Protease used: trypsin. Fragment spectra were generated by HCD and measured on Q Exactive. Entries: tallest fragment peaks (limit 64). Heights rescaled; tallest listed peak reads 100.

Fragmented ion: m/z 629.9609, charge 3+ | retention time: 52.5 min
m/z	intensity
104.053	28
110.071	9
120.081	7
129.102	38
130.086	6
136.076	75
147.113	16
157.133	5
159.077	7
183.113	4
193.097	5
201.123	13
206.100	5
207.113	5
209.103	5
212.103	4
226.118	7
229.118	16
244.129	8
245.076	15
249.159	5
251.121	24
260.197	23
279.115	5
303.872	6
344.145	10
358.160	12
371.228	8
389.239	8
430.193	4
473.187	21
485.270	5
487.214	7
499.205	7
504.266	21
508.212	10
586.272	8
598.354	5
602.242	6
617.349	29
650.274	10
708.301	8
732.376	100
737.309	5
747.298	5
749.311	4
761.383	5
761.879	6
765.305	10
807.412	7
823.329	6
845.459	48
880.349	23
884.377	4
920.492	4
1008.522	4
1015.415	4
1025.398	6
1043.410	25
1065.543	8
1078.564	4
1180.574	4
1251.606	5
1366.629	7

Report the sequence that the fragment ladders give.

The precursor, m/z 629.9609 with charge state 3+, has neutral mass 1886.861 Da.

The y ions, taken from the C-terminus, build up from water plus a proton (19.018):
y1 147.113: +128.095 = K
y2 260.197: +113.084 = L/I
y3 389.239: +129.042 = E
y4 504.266: +115.027 = D
y5 617.349: +113.083 = L/I
y6 732.376: +115.027 = D
y7 845.459: +113.083 = L/I
y8 1008.522: +163.063 = Y
y9 1065.543: +57.021 = G
y10 1180.574: +115.031 = D
y11 1251.606: +71.032 = A
y12 1366.629: +115.023 = tentatively D
From the last y ion to the intact peptide (MH+): 521.24 = a gap of unknown composition

b series | from N-terminus | start H+ (1.007):
b2 279.115: +278.108 = possibly D + Y, or F + M
b 708.301: +429.186 = a gap of unknown composition
b 823.329: +115.028 = D
b 880.349: +57.020 = G
b 1043.410: +163.061 = Y

Given the precursor mass, the b ion at 279.115 and the y ion at 1366.629 break bonds that are 243.13 apart: possibly D + K, or R + S

Reading, N- to C-terminus: [278.108 Da][243.13 Da][115.023 Da]ADGYLDLDELK (unresolved stretches are given as masses). L stands for leucine or isoleucine, which have the same mass.

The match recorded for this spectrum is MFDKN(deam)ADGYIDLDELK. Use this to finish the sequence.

The gap of 278.108 is MF, calculated 278.109.
The gap of 243.13 is DK, calculated 243.122.
The gap of 115.023 is N(deam), calculated 115.027.
The peptide's calculated mass is 1886.861 Da.

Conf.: high, 98%
Annotation: [(732.376, "y6"), (136.076, "Y immonium"), (845.459, "y7"), (129.102, "y1-H2O"), (617.349, "y5"), (104.053, "M immonium"), (1043.410, "b9"), (251.121, "a2"), (260.197, "y2"), (880.349, "b8"), (473.187, "int(DLDE)"), (504.266, "y4"), (147.113, "y1"), (229.118, "int(ID)"), (245.076, "int(DE)"), (201.123, "int(ID-CO)"), (358.160, "int(LDE)"), (344.145, "int(DLD)"), (244.129, "int(DK)"), (389.239, "y3"), (1065.543, "y9"), (371.228, "y3-H2O"), (708.301, "b6"), (120.081, "F immonium"), (1366.629, "y12"), (130.086, "y1-NH3"), (1025.398, "b9-H2O"), (823.329, "b7"), (279.115, "b2"), (1251.606, "y11"), (430.193, "int(DKN(deam)A)"), (1180.574, "y10"), (1015.415, "a9"), (1008.522, "y8")]